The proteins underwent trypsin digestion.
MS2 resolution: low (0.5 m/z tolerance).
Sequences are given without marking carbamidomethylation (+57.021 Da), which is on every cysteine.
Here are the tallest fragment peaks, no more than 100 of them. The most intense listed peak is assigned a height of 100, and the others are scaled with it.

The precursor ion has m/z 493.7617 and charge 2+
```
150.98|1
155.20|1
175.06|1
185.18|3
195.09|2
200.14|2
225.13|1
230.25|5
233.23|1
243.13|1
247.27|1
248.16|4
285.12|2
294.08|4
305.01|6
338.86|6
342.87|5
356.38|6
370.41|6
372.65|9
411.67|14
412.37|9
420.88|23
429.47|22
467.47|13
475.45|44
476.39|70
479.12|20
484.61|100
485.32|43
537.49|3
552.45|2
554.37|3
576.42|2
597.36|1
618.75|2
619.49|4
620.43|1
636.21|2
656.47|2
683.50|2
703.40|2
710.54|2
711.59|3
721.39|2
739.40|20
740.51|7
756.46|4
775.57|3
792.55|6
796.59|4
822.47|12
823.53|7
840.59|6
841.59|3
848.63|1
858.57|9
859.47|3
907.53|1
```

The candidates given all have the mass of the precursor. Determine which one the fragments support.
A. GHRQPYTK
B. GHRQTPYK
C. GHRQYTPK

Answer: A, GHRQPYTK.

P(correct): 99%
Labelled peaks: [(195.09, "b2"), (230.25, "y2-H2O"), (248.16, "y2"), (420.88, "b7^2+"), (479.12, "b4"), (484.61, "prec-H2O^2+"), (619.49, "y5-NH3"), (620.43, "y5-NH3 M+1"), (739.40, "b6"), (740.51, "b6 M+1"), (775.57, "y6-NH3"), (792.55, "y6"), (822.47, "b7-H2O"), (840.59, "b7"), (841.59, "b7 M+1")]